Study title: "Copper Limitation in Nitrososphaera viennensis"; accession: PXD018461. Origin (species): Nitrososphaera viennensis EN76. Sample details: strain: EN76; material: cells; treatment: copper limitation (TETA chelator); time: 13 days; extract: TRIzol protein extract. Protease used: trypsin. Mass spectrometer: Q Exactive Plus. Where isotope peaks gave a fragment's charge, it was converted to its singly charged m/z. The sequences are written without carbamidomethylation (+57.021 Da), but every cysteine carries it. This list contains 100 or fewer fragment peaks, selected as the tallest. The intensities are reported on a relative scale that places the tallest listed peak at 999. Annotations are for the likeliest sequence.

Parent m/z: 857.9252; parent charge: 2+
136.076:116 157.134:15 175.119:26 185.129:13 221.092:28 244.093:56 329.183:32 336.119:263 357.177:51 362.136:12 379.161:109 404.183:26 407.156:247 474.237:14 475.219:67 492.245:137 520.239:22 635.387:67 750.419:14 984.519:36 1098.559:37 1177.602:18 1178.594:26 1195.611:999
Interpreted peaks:
mz,ion
175.12,y1
635.39,y5
750.42,y6
984.52,y8
1098.56,y9
1195.61,y10
221.09,b2
336.12,b3
407.16,b4
520.24,b5
1177.60,y10-H2O
1178.59,y10-NH3
379.16,a4
492.25,a5
157.13,int(AI-CO)
185.13,int(AI)
244.09,int(GDA)
357.18,int(GDAI)
136.08,imm(Y)
Putative peptide: YGDAIPNSFDLSFLR (confidence 0.99)
Calculated monoisotopic mass: 1713.8362 Da; Bond coverage: 9 of 14; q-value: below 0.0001; From protein: Acetate--CoA ligase (acsA1, A0A060HI65); Location: 366-380; Species: Nitrososphaera viennensis; Residues whose order the peaks leave open: Y1-G2, S8-F9, L11-L14